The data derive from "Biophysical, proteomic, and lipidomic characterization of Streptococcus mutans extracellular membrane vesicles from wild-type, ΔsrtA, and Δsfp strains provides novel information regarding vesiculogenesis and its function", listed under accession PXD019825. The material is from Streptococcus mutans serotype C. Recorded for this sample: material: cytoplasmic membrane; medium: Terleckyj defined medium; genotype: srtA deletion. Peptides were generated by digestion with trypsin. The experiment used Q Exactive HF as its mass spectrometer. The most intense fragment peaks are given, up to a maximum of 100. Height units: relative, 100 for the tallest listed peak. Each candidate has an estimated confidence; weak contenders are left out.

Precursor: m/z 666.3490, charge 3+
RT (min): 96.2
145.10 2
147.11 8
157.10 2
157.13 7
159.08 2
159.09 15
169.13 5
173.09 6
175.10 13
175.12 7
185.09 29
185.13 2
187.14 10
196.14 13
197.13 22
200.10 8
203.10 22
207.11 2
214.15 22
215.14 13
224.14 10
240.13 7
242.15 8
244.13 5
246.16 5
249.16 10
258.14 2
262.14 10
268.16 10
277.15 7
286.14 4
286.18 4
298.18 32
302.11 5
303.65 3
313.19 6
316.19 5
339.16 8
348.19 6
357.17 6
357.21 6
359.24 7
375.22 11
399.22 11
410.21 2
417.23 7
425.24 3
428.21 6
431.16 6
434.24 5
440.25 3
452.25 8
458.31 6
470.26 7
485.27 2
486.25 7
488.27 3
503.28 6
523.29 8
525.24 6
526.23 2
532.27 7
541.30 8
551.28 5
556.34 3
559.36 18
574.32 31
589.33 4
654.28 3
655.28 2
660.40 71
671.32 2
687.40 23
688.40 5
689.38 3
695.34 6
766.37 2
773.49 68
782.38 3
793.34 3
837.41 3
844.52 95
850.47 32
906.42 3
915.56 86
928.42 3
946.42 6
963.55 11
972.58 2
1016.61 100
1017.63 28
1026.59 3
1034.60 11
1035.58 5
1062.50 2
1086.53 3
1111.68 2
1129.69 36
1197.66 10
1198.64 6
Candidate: QIWDEKYAIYLAQLDK - firm, 98%
PTMs: none | Elemental formula: C94H141N21O27 | Cleavages seen: 11 of 15 | Neutral mass: 1996.025 Da | Stretches of unproven order: Q1-I2, W3-K6
Peak assignments: y1 (147.11); y2 (262.14); y3 (375.22); y4 (503.28); y5 (574.32); y6 (687.40); y7 (850.47); y8 (963.55); y9 (1034.60); y10 (1197.66); b2 (242.15); y2-H2O (244.13); y3-H2O (357.21); y4-H2O (485.27); y4-NH3 (486.25); b2-H2O (224.14); b4-H2O (525.24); b4-NH3 (526.23); b5-H2O (654.28); b5-NH3 (655.28); b6-H2O (782.38); b7-NH3 (946.42); a2 (214.15); internal LAQ (313.19); internal YAI (348.19); internal QLD (357.17); internal AQLD (428.21); internal WDE (431.16); W immonium (159.09)
Likely co-fragmented peptide: TTLTAAITTVLAR, charge 2, m/z 666.40; its peaks: y1 (175.12); b2 (203.10); y2 (246.16); b3 (316.19); y3 (359.24); b4 (417.23); y4 (458.31); b5 (488.27); y6 (660.40); y7 (773.49); y8 (844.52); y9 (915.56); y10 (1016.61); y11 (1129.69)